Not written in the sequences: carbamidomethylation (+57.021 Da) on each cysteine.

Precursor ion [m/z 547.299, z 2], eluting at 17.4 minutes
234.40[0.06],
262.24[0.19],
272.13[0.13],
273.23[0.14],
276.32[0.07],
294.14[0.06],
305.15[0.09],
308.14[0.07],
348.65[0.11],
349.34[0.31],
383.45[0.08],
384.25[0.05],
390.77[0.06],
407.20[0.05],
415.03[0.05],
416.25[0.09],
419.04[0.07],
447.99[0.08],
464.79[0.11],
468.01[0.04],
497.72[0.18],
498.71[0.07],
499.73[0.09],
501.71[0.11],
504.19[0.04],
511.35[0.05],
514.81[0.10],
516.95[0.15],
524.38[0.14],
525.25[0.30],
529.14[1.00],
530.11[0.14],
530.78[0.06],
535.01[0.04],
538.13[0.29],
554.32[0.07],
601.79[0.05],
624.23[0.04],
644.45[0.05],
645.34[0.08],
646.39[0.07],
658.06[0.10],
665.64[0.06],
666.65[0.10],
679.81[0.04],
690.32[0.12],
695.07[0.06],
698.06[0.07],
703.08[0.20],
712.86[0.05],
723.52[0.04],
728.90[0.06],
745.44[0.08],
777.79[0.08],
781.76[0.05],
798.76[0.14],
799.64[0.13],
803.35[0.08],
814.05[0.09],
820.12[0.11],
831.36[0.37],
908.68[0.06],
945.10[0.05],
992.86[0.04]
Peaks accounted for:
262.24  y2
349.34  y3
416.25  y8^2+
497.72  y9^2+
529.14  b5-H2O
530.11  b5-H2O 13C
538.13  p-H2O^2+
745.44  b7
831.36  y8
Proposed peptides:
* VYQGVVVSDK (99%)
Calculated monoisotopic mass: 1092.5815 Da
Share of listed intensity explained: 37%
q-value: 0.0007
Protein: Small ribosomal subunit protein uS17 (rpsQ, A0A2T5IP95)
Species: Trichococcus patagoniensis
Observed mass: 1092.583 Da

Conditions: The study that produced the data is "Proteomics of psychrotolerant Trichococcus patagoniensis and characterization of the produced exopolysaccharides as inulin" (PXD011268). Sample species: Trichococcus patagoniensis. Digestion protease: trypsin. How were the spectra acquired? On LTQ Orbitrap, using CID. Low-resolution MS/MS; allow 0.5 m/z on fragment masses.